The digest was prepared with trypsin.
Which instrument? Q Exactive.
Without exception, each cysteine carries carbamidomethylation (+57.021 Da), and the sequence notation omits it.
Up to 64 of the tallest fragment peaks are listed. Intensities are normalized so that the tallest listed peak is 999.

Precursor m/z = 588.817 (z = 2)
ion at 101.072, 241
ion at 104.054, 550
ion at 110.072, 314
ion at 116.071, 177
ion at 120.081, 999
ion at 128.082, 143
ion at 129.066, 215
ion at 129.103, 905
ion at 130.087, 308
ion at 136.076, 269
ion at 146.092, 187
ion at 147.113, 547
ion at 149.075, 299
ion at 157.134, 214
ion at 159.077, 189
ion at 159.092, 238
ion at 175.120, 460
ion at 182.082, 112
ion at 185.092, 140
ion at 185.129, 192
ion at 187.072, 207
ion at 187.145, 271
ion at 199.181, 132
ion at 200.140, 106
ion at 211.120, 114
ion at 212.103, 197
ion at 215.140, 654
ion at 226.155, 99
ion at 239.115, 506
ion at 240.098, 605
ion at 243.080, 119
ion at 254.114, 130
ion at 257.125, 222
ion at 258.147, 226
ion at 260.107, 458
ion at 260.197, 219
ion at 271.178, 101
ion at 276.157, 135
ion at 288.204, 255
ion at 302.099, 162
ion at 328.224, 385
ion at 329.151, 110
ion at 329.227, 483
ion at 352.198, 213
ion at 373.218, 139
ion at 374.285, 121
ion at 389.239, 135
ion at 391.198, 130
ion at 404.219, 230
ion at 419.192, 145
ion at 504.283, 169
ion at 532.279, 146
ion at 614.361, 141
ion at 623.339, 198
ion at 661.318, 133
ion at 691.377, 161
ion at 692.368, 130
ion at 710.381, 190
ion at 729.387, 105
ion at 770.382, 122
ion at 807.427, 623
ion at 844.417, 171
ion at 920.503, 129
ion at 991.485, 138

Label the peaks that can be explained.
101.072 → a1
120.081 → F immonium
129.103 → y1-H2O
130.087 → y1-NH3
147.113 → y1
239.115 → b2-H2O
240.098 → b2-NH3
257.125 → b2
258.147 → y2-H2O
276.157 → y2
352.198 → b3-H2O
389.239 → y3
404.219 → y7++
419.192 → PSSF internal
532.279 → PSSFL internal
623.339 → y5
661.318 → PSSFLE internal
692.368 → y6-H2O
710.381 → y6
770.382 → b7-H2O
807.427 → y7
920.503 → y8

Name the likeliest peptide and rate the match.
QQLPSSFLEK (prob. 0.99)

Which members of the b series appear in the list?
b2.

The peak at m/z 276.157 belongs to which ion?
m/z 276.157 is labelled y2, which refers to the last 2 residues (EK), charge 1+.

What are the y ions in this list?
y1, y2, y3, y5, y6, y7 and y8.

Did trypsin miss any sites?
There are none.